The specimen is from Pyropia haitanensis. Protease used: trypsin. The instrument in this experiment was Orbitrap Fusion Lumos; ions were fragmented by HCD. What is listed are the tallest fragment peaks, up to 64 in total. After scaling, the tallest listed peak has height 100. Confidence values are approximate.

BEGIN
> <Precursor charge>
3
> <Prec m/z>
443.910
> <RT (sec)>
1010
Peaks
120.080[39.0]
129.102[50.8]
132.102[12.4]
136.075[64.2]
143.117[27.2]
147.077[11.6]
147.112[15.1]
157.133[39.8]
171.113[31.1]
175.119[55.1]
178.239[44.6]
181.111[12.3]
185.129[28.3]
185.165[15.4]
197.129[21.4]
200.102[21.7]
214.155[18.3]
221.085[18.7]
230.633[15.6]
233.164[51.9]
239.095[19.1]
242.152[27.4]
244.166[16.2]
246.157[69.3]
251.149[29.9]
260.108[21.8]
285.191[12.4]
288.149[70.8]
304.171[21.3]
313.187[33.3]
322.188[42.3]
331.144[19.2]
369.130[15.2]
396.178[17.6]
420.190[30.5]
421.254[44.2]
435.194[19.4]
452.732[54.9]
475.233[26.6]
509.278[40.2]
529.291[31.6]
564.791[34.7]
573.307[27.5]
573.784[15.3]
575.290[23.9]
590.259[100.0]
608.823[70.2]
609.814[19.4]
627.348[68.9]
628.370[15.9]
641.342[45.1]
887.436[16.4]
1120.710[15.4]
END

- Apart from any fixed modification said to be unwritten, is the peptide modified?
  Affirmative: deamidation on N8.

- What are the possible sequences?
  IAQILTDN(deam)RER
Assignment confidence: 98%

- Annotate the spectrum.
  157.13: a2; 175.12: y1; 185.13: b2; 230.63: y3++; 285.19: a3; 288.15: y4++; 313.19: b3; 396.18: y6++; 452.73: y7++; 509.28: y8++; 564.79: y9-NH3++; 573.31: y9++; 575.29: y4; 608.82: y10++; 887.44: y7-NH3

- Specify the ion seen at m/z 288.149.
  The annotation at m/z 288.149 is y4++, which stands for the last 4 residues (NRER), charge 2+.

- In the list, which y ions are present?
  y1, y3, y4, y6, y7, y8, y9 and y10.